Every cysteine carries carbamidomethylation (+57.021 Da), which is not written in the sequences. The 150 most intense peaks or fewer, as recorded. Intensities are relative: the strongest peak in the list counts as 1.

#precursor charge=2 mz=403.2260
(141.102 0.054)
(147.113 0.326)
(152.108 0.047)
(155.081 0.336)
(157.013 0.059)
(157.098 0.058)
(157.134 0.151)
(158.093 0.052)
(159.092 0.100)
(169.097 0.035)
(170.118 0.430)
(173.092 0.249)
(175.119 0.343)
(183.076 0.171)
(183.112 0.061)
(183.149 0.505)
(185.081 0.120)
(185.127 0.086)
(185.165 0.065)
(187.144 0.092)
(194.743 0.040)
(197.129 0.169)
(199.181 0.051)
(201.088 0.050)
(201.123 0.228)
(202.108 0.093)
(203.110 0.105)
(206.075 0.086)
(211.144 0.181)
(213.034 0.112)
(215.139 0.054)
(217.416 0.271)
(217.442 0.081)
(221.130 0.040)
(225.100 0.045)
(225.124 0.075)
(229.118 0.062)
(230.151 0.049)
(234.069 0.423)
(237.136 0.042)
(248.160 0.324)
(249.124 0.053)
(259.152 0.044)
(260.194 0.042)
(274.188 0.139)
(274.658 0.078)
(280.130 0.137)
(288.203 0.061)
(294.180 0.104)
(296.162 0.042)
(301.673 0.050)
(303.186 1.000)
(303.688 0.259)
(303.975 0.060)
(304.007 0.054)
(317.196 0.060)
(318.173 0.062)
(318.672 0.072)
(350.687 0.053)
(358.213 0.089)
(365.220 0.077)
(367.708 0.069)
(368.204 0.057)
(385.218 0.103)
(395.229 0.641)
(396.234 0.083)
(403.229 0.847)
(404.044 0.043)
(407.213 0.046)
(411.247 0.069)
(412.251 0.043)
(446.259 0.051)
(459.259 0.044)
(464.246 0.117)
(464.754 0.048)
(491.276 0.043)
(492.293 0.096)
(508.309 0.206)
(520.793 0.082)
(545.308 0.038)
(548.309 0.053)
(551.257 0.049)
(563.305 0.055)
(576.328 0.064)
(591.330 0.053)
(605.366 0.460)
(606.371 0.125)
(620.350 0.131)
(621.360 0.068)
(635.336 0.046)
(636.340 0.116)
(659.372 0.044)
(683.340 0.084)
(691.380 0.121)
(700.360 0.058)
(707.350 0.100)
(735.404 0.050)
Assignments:
147.113  y1
173.092  a2
183.076  b2-H2O
201.088  b2
230.151  y2-H2O
248.160  y2
280.130  b3-H2O
294.180  y5-H2O++
303.186  y5++
303.688  y5++ iso1
358.213  PIF internal
395.229  y3
396.234  y3 iso1
403.229  parent++
459.259  PIFT internal
508.309  y4
605.366  y5
606.371  y5 iso1
659.372  y6-NH3
Best match: EAPIFTK - secure, 98%
Mods: none; Elemental formula: C38H60N8O11; Theoretical neutral mass: 804.4382 Da; Bonds covered: 5 of 6; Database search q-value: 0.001; From protein: Vacuolar protein sorting-associated protein 18 homolog (VPS18, A6QR33); Position in protein: 40-46; Protein's organism: Bos taurus; Neutral mass: 804.437 Da; Stretches of unproven order: E1-A2

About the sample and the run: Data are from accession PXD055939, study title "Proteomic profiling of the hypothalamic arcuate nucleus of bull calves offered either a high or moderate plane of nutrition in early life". Species sampled: Bos taurus. Recorded for this sample: material: hypothalamic arcuate nucleus. Digested with trypsin. Acquired on Q Exactive HF with HCD.